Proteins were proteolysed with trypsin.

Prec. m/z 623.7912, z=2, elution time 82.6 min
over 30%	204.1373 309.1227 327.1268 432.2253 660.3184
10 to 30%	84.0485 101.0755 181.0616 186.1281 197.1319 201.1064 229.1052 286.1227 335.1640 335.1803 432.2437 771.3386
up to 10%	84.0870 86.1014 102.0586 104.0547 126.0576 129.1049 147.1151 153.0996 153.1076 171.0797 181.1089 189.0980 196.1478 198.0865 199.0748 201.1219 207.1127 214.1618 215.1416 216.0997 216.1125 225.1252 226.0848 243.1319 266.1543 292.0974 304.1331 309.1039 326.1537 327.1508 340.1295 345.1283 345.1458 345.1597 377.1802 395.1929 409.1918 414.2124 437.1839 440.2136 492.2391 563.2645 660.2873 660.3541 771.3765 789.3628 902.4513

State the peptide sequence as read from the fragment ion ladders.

Neutral precursor mass: 1245.568 Da, from m/z 623.7912 at charge 2+.

In the y series, reading runs from the C-terminus and begins at water plus a proton (19.018):
y1 147.1151: +128.0973 = K
y2 204.1373: +57.0222 = G
y3 335.1803: +131.0430 = M
y4 432.2253: +97.0450 = P
y5 563.2645: +131.0392 = M
y6 660.3184: +97.0539 = P
y7 789.3628: +129.0444 = E
y8 902.4513: +113.0885 = L/I
MH+ exceeds the last y ion by 344.12, corresponding to residues not identified by this step

These steps get as far as [344.12]LEPMPMGK, leaving the gaps open. Any L could be I.

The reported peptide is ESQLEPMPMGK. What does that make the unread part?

344.12 Da is ESQ, whose residues add up to 344.133.
The whole peptide comes to 1245.573 Da, against 1245.568 measured.

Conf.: 99%
Peak identities:
  104.0547 imm(M)
  129.1049 y1-H2O
  147.1151 y1
  199.0748 b2-H2O
  204.1373 y2
  216.0997 internal SQ
  286.1227 internal PMG
  326.1537 internal PMP
  327.1268 b3-H2O
  335.1803 y3
  345.1458 b3
  395.1929 y7 2+
  432.2253 y4
  440.2136 b4-H2O
  563.2645 y5
  660.3184 y6
  771.3386 y7-H2O
  789.3628 y7
  902.4513 y8